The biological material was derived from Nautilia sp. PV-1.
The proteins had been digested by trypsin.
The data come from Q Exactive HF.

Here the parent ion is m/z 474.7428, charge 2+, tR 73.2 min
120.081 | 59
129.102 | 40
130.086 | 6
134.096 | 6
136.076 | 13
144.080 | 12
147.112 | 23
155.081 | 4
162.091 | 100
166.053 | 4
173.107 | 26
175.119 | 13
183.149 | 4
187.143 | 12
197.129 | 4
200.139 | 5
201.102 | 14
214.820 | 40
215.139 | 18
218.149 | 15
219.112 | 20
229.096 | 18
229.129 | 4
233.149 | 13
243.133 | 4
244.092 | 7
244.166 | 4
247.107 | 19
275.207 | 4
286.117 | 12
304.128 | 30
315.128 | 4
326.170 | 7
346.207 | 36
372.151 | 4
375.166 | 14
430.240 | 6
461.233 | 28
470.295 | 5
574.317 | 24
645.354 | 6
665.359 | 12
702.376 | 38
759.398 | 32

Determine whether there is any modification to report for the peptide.
Yes, it bears acetylation on the N-terminus.

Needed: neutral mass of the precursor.
Computed: 947.471 Da. Method: (m/z − 1.00728) × 2.

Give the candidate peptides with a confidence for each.
[+42.0106]-FGGAIDGAAK (0.85)

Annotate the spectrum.
162.091 [a1] | 120.081 [F immonium] | 129.102 [y1-H2O] | 702.376 [y8] | 346.207 [y4] | 759.398 [y9] | 304.128 [b3] | 461.233 [y5] | 574.317 [y6] | 147.112 [y1] | 219.112 [a2] | 247.107 [b2] | 229.096 [b2-H2O] | 218.149 [y2] | 375.166 [b4] | 286.117 [b3-H2O] | 244.092 [DGA internal] | 645.354 [y7] | 130.086 [y1-NH3] | 200.139 [y2-H2O] | 315.128 [DGAA internal]

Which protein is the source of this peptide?
ATP-citrate synthase (ATP-citrate (Pro-S-)-lyase) (NAMH_0714, B9L917, Nautilia profundicola), residues 450 to 459.